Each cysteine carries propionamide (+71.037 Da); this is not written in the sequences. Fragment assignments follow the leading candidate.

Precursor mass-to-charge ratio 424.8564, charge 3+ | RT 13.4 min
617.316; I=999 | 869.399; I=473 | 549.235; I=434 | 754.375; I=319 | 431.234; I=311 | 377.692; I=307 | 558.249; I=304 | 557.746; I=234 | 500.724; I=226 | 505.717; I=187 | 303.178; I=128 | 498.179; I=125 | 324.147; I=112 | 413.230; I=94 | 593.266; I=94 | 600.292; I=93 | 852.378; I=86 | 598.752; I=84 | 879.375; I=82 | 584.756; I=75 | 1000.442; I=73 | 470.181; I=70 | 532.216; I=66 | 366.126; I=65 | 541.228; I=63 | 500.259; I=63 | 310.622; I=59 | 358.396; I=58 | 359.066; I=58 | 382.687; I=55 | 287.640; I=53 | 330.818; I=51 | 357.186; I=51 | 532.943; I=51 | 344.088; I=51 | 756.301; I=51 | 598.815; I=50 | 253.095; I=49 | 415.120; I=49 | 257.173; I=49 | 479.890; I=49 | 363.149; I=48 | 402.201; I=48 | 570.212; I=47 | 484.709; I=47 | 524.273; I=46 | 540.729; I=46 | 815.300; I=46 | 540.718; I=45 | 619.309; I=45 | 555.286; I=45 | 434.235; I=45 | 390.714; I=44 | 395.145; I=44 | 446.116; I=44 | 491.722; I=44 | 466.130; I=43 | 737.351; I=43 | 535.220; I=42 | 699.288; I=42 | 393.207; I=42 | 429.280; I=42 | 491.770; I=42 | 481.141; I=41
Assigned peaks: y2 +QR = 303.18 | y3 +Q = 431.23 | y4 +W = 617.32 | y5 +H = 754.38 | y5^2 = 377.69 | y6 +D = 869.40 | y7 +M = 1000.44 | y7^2 = 500.72 | y8^2 +N = 557.75 | y9^2 +A = 593.27 | y4-17 = 600.29 | y5-17 = 737.35 | y6-17 = 852.38 | y7-18^2 = 491.72 | y8-17^2 = 549.24 | y9-17^2 = 584.76 | b9-18^2 = 540.72 | int DH = 253.10 | int HW = 324.15 | int NMDH = 498.18 | int MDHW = 570.21 | y8^2 iso1 = 558.25
Assignment: SANMDHWQQR - 0.99
Mods: none
Chemical formula: C52H77N19O17S
Calculated mass: 1271.5466 Da
Mass error: +0.6 ppm
Share of listed intensity explained: 66%
Backbone bonds with an ion: 8 of 9
Species: Homo sapiens
Neutral mass: 1271.547 Da
Residues the ladder does not order: Q9-R10

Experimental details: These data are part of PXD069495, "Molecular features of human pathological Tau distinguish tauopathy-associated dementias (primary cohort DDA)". The biological material was derived from Homo sapiens. Sample details: material: cerebral cortex; clinical group: chronic traumatic encephalopathy; extract: sarkosyl-insoluble fraction. The protein sample was treated with trypsin for digestion. Spectra from timsTOF Pro.